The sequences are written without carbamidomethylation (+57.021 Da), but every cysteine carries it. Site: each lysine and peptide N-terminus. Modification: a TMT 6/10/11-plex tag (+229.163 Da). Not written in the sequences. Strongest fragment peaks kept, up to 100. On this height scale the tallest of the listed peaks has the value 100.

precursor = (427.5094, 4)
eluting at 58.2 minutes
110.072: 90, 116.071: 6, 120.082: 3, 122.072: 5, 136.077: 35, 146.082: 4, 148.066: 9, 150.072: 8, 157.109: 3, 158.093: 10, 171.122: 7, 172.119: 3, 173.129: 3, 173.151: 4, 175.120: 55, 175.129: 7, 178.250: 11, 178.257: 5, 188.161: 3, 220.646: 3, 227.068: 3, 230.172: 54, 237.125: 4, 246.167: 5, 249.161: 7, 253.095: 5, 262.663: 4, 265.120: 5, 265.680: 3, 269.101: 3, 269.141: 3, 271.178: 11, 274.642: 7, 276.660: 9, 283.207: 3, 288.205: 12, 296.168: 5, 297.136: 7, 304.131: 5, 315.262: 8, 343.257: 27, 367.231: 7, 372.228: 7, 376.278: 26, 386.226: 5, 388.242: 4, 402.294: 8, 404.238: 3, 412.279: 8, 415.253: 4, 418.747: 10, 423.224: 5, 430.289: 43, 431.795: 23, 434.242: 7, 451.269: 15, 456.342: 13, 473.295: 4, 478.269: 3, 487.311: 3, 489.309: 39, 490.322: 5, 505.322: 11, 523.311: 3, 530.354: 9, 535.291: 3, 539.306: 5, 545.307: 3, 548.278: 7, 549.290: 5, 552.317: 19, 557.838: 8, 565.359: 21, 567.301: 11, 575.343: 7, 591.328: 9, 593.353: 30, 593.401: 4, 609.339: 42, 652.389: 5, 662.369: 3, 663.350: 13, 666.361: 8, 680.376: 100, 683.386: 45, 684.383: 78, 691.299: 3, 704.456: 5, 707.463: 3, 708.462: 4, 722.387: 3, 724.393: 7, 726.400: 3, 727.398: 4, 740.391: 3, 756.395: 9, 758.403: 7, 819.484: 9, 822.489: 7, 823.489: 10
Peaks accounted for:
- Imm-H, 110.072
- Imm-Y, 136.077
- whole tag, 230.172
- a1, 315.262
- b1, 343.257
- y5^3, 372.228
- y1, 376.278
- a2, 402.294
- b2-H2O, 412.279
- b5^2, 423.224
- b2, 430.289
- y3^2, 431.795
- y2-H2O, 487.311
- y4^2, 489.309
- y2, 505.322
- y5^2, 557.838
- a3, 565.359
- b3-H2O, 575.343
- b3, 593.353
Ranked matches: {"LSYHDKEK": "99%"}
Monoisotopic mass: 1705.9972 Da | Precursor mass error: +6.6 ppm | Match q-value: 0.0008 | Neutral mass: 1706.008 Da

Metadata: Origin (species): Desulfitobacterium hafniense DCB-2. The enzyme used for digestion was trypsin. Measured on Orbitrap Fusion Lumos (HCD).